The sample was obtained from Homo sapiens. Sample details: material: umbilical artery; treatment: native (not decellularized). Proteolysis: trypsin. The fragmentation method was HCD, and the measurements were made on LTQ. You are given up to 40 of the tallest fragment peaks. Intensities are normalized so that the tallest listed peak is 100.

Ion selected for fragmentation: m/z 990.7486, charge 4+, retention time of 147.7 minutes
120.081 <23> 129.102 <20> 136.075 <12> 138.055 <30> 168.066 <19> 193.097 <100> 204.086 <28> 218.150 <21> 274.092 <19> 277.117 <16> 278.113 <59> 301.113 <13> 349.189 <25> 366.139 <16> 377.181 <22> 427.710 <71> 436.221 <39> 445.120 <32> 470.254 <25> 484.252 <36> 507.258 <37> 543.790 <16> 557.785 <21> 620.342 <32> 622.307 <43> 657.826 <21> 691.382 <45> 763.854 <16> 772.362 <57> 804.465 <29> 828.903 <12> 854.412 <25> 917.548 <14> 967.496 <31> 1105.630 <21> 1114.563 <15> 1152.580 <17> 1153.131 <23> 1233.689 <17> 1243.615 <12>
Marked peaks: 218.150 = y2 +AK, 349.189 = y3 +M, 436.221 = y4 +S, 507.258 = y5 +A, 620.342 = y6 +L, 691.382 = y7 +A, 804.465 = y8 +L, 917.548 = y9 +L, 1105.630 = y11 +ST, 1233.689 = y12 +Q, 1152.580 = y21++, 278.113 = b2 +[Carbamidomethyl]-YG, 377.181 = b3 +V, 854.412 = b7, 427.710 = b7++, 967.496 = b8 +I, 484.252 = b8++, 1114.563 = b9 +F, 557.785 = b9++, 1243.615 = b10 +E, 622.307 = b10++, 657.826 = b11++ +A, 772.362 = b13++ +ND, 828.903 = b14++ +L, 129.102 = y1-H2O, 763.854 = b13-NH3++, 193.097 = a1, 277.117 = int FE, 301.113 = int AND, 120.081 = F immonium, 136.075 = Y immonium
Call: [Carbamidomethyl]-YGVKPHDIFEANDLFENTNHTQVQSTLLALASMAK, fair
Precursor neutral mass: 3958.965 Da